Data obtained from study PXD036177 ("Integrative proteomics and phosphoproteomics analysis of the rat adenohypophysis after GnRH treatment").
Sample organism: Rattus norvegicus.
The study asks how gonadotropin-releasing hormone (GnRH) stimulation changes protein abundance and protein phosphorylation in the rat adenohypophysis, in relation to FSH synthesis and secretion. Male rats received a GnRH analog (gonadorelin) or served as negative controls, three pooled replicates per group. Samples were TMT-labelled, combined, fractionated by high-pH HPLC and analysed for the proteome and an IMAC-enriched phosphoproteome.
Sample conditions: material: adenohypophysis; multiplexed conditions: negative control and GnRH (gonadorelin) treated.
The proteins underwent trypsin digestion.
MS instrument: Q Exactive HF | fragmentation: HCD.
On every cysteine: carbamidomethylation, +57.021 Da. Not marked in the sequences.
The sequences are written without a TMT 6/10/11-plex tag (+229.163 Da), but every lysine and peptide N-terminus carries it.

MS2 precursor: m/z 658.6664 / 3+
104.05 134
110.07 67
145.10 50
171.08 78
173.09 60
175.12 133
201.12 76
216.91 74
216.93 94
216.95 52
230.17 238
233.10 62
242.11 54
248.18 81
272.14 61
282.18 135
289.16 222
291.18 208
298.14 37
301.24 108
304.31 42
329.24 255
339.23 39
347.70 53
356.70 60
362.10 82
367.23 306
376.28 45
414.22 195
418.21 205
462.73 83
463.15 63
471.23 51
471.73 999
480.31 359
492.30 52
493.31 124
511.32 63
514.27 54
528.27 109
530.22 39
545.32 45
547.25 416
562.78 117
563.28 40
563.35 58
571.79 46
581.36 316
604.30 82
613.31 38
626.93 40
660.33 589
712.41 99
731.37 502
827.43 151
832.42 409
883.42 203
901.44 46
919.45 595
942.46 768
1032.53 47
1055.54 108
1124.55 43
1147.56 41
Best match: HITMDDLSTALEENR
Assignment confidence: confident
Mass error: +2.4 ppm
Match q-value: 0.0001
From protein: Branched-chain-amino-acid aminotransferase, cytosolic (Bcat1, P54690)
Species: Rattus norvegicus
Precursor neutral mass: 1972.977 Da
Peaks accounted for: {"104.05": "imm. M", "110.07": "imm. H", "145.10": "internal TA-CO", "173.09": "internal TA", "175.12": "y1", "201.12": "internal LS", "230.17": "whole tag", "233.10": "internal TM", "272.14": "y2-NH3", "282.18": "b3-H2O²⁺", "289.16": "y2", "291.18": "b3²⁺", "339.23": "a1", "347.70": "b4-H2O²⁺", "356.70": "b4²⁺", "362.10": "internal MDD", "367.23": "b1", "414.22": "b5²⁺", "418.21": "y3", "462.73": "b6-H2O²⁺", "463.15": "internal TMDD", "471.73": "b6²⁺", "480.31": "b2", "528.27": "b7²⁺", "530.22": "y4-NH3", "547.25": "y4", "562.78": "b8-H2O²⁺", "563.35": "b3-H2O", "571.79": "b8²⁺", "581.36": "b3", "613.31": "b9-H2O²⁺", "660.33": "y5", "712.41": "b4", "731.37": "y6", "827.43": "b5", "832.42": "y7", "901.44": "y8-H2O", "919.45": "y8", "942.46": "b6", "1032.53": "y9", "1055.54": "b7", "1147.56": "y10"}